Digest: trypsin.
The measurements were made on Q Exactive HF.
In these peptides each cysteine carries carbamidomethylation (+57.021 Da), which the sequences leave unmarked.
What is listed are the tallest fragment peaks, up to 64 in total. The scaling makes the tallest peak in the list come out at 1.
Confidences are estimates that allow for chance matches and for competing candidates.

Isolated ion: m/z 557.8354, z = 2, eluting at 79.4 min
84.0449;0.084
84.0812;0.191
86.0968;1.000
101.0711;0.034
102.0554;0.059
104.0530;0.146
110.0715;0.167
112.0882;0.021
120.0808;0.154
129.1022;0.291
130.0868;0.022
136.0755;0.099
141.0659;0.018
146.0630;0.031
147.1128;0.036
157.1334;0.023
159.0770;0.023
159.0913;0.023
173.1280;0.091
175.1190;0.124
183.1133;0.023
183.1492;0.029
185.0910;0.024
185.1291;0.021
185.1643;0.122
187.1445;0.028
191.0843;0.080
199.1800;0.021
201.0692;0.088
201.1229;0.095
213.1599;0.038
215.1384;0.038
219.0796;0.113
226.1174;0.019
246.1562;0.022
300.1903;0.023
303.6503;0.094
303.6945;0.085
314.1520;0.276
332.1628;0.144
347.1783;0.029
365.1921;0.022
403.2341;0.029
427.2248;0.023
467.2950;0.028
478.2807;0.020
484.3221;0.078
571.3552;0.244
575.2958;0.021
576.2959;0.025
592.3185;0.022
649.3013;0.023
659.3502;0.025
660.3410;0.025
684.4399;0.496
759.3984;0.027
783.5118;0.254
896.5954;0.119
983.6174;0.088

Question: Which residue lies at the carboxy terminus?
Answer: R, arginine.

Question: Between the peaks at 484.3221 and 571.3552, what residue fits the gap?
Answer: Gap 87.0331: serine (S), residue mass 87.0320.

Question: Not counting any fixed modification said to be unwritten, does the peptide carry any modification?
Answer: No, none to report.

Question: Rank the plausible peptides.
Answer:
  MSLVISPLVR | 99%

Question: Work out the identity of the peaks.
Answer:
175.12 → y_1
484.32 → y_4
571.36 → y_5
684.44 → y_6
783.51 → y_7
896.60 → y_8
983.62 → y_9
219.08 → b_2
332.16 → b_3
467.30 → y_4-NH3
201.07 → b_2-H2O
314.15 → b_3-H2O
191.08 → a_2
173.13 → internal SL-CO
183.11 → internal SL-H2O
185.09 → internal SP
185.16 → internal LV-CO
201.12 → internal SL
213.16 → internal LV
300.19 → internal SLV
86.10 → imm. L/I
104.05 → imm. M
112.09 → imm. R-NH3

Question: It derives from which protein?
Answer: Citrate lyase alpha chain (citF, A0AAX1K3X1), residues 409 to 418.